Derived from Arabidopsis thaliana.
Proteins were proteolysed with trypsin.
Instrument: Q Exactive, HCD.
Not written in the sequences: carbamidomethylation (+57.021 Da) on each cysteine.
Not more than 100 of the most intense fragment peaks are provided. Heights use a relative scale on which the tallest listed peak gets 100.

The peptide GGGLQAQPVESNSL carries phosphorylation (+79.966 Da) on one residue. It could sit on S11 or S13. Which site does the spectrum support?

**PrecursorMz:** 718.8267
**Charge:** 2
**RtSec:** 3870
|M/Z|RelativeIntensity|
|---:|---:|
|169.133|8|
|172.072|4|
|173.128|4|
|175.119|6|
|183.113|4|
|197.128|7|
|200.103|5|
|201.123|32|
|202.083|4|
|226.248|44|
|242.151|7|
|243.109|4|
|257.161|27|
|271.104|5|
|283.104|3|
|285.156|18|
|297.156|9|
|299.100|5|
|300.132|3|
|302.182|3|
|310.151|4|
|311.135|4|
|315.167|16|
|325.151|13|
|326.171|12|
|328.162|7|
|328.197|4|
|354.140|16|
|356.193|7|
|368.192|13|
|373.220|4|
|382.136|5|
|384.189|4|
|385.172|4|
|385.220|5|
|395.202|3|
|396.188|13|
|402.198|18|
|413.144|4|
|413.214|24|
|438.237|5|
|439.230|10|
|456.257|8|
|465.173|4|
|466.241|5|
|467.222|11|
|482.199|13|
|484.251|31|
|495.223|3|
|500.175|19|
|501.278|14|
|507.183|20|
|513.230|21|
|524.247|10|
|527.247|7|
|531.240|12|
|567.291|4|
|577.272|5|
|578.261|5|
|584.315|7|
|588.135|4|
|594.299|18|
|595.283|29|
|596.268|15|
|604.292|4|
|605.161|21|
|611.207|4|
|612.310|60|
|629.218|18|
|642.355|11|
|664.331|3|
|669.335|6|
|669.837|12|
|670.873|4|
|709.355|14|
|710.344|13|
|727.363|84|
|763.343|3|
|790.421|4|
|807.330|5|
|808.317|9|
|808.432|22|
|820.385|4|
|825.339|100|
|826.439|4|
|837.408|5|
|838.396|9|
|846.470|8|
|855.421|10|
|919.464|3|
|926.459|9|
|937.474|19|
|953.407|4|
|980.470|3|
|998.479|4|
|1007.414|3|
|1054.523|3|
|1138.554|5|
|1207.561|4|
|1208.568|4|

Localized to S13: GGGLQAQPVESNS[Phospho]L. The observation of y2 at 299.100, y3 at 413.144 and b12 at 1138.554 is consistent with S13 and inconsistent with S11.

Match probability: 99%
Peak assignments:
y7	825.339
y7-98	727.363
b7	612.310
y2-98	201.123
b6	484.251
b7-17	595.283
a4	257.161
b5	413.214
b9	808.432
y4	500.175
b10	937.474
y5	629.218
y4-98	402.198
b4	285.156
b7-18	594.299
y3-98	315.167
b5-17	396.188
y5-98	531.240
p-98^2+	669.837
int. PVE	326.171
b6-17	467.222
y8-98	855.421
y9-98	926.459
y7-17	808.317
int. AQP	297.156
int. PV-28	169.133
a6	456.257
int. PV	197.128
int. LQ	242.151
int. PVESN	527.247
int. GGLQ	356.193
a7	584.315
int. QAQ	328.162
int. QA	200.103
b12	1138.554
a5	385.220
b6-18	466.241
y2	299.100
y7-18	807.330
int. SN	202.083
y5-18	611.207
b13-98 isotope	1208.568
y3	413.144
b13-98	1207.561
y8	953.407
b3	172.072
b9-18	790.421
b5-18	395.202
y10-98	1054.523
b10-18	919.464
y9-17	1007.414